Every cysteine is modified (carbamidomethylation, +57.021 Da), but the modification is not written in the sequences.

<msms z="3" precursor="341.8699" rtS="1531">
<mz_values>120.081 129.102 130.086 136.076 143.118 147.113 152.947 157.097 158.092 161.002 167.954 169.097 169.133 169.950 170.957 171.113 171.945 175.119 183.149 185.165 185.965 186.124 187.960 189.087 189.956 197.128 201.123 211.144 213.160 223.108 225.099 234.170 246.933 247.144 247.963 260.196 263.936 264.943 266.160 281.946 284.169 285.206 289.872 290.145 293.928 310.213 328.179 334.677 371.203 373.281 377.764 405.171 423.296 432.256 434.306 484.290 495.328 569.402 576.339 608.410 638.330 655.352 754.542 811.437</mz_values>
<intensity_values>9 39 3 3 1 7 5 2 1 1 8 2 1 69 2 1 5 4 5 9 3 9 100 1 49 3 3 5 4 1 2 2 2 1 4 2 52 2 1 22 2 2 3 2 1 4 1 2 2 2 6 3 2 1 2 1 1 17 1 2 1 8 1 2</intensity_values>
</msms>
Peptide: VLGVGNISHK (prob. 0.90)
Precursor mass error: +0.6 ppm
Matched intensity: 16%
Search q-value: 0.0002
Order not shown by the fragments: V1-L2, G3-V4, G5-N6
Annotated peaks: 147.113 -> y(1), 284.169 -> y(2), 371.203 -> y(3), 484.290 -> y(4), 655.352 -> y(6), 328.179 -> y(6)(2+), 811.437 -> y(8), 213.160 -> b(2), 129.102 -> y(1)-H2O, 130.086 -> y(1)-NH3, 266.160 -> y(2)-H2O, 638.330 -> y(6)-NH3, 185.165 -> a(2)

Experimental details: Recorded for this sample: organism: Metallosphaera javensis; material: whole cells; treatment: none (host monoculture). The digestion used trypsin. Fragmentation by HCD; spectra measured on Orbitrap Exploris 480.